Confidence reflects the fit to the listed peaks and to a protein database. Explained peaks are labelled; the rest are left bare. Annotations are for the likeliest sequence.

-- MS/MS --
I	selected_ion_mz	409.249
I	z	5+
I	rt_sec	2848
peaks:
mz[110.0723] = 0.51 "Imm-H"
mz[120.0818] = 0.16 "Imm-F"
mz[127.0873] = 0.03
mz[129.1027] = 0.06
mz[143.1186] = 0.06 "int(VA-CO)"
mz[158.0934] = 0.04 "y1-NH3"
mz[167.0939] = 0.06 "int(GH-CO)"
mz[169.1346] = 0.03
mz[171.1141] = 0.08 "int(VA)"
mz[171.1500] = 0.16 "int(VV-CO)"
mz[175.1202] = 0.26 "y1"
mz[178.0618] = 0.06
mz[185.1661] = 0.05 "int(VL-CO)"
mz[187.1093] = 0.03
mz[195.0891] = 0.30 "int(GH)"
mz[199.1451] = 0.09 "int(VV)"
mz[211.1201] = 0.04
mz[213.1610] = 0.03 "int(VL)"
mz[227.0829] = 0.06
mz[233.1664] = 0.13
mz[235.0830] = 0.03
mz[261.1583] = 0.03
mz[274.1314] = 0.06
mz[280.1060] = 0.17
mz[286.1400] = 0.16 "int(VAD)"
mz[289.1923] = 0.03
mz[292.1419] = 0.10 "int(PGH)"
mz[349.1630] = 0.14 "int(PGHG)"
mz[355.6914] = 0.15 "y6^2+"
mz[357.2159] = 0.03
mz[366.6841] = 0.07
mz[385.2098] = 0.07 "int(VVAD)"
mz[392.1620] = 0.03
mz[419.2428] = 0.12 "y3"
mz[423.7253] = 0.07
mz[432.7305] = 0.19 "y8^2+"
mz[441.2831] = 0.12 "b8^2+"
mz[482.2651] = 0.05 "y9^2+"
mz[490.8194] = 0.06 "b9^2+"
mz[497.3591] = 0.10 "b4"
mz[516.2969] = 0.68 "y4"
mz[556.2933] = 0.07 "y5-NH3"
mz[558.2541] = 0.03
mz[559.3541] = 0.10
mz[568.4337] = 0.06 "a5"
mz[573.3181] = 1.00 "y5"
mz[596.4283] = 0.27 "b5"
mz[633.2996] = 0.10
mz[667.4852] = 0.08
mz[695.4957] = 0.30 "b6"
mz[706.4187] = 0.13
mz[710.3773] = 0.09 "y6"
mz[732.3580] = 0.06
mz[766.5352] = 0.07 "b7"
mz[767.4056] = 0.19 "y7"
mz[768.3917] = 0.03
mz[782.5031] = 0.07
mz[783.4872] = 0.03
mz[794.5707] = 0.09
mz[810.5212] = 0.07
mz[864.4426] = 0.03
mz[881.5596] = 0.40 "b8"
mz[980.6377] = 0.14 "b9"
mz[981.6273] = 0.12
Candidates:
1. KRVLVVADVVVPGHGPPFR - 99%
Mods: none
Molecular formula: C95H156N28O22
Theoretical neutral mass: 2041.1949 Da
Source protein: Metallo-beta-lactamase domain-containing protein 1 (MBLAC1, A4D2B0)
Organism: Homo sapiens
Stretches of unproven order: K1-L4, P17-F18

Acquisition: Sample: Homo sapiens. The protease here was trypsin. Peptide fragmentation: HCD.